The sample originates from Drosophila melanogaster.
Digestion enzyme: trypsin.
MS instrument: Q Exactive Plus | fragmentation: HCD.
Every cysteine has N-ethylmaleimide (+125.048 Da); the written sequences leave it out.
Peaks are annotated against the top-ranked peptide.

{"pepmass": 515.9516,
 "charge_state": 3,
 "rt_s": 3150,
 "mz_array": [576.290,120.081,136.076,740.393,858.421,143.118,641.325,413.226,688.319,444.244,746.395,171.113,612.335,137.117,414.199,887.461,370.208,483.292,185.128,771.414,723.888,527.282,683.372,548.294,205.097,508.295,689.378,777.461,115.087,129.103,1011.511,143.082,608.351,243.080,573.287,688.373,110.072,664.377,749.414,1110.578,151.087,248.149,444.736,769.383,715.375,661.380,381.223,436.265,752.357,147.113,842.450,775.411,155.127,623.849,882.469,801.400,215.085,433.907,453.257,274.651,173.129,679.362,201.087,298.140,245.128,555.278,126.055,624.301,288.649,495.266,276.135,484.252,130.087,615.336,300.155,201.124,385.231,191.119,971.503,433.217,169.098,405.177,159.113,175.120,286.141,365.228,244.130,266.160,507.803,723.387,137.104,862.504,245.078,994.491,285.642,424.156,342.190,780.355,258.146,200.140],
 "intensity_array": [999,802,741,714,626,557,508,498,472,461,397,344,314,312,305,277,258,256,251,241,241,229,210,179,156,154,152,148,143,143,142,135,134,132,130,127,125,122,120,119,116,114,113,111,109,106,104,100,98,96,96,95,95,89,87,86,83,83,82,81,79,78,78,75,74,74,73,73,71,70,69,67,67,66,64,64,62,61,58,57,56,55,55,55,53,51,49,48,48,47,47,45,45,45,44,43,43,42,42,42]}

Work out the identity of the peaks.
mz,ion
143.118,a2
171.113,b2
185.128,y1
300.155,b3
365.228,int EK(+8)V
414.199,y3
436.265,b4
527.282,y4
615.336,b11-NH3²⁺
623.849,b11²⁺
624.301,y5-NH3
641.325,y5
664.377,b6
679.362,y11-H2O²⁺
688.373,y11²⁺
715.375,y12-NH3²⁺
723.888,y12²⁺
752.357,y6-NH3
769.383,y6
777.461,b7
882.469,y7
994.491,y8-NH3
1011.511,y8
1110.578,y9

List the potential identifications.
VAEK(+8)VELQNLNDR(+10)
Conf.: confident

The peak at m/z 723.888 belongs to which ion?
The peak at m/z 723.888 belongs to y12²⁺, i.e. the last 12 residues (AEKVELQNLNDR), charge 2+.

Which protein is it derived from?
Lamin Dm0 (Lam, P08928), residues 52 to 64.